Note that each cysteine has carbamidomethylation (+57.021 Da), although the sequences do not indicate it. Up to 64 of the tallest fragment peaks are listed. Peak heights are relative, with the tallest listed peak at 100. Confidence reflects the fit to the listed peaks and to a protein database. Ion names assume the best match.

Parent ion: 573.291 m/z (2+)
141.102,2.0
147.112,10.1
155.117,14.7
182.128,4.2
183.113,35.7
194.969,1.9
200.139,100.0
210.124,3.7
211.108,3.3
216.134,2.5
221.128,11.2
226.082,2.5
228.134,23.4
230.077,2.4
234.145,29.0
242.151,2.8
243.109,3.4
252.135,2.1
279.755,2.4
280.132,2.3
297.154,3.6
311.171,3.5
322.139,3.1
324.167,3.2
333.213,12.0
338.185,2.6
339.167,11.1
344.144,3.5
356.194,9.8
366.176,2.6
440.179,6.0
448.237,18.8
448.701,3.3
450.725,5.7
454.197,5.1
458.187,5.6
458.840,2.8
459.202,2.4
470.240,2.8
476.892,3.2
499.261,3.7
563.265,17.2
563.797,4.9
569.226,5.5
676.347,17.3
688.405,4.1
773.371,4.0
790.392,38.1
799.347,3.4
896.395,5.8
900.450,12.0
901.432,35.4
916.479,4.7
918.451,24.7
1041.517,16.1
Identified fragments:
* 200.139 = a_2
* 790.392 = y_7
* 901.432 = y_8-NH3
* 234.145 = y_2
* 918.451 = y_8
* 228.134 = b_2
* 448.237 = y_4
* 676.347 = y_6
* 563.265 = y_5
* 900.450 = y_8-H2O
* 333.213 = y_3
* 339.167 = b_3-NH3
* 147.112 = y_1
* 356.194 = b_3
* 450.725 = y_8-H2O^2
* 458.187 = internal NLDD
* 773.371 = y_7-NH3
* 210.124 = b_2-H2O
* 344.144 = internal LDD
* 243.109 = internal QN
* 211.108 = b_2-NH3
* 242.151 = internal LQ
* 470.240 = b_4
* 338.185 = b_3-H2O
* 216.134 = y_2-H2O
Sequence: NLQNLDDVSK
Estimated probability: 99%
Runners-up: none
Protein: Peptidase C39-like domain-containing protein (Bd1053, Q6MP16)
Protein's organism: Bdellovibrio bacteriovorus
Measured neutral mass: 1144.567 Da

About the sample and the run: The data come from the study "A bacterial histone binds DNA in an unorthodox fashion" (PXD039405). Conditions of this sample: organism: Bdellovibrio bacteriovorus; material: cells; extract: whole cell extract; method: Q Exactive, HCD, 120 min gradient. Enzyme used for proteolysis: trypsin. The data were collected using HCD fragmentation.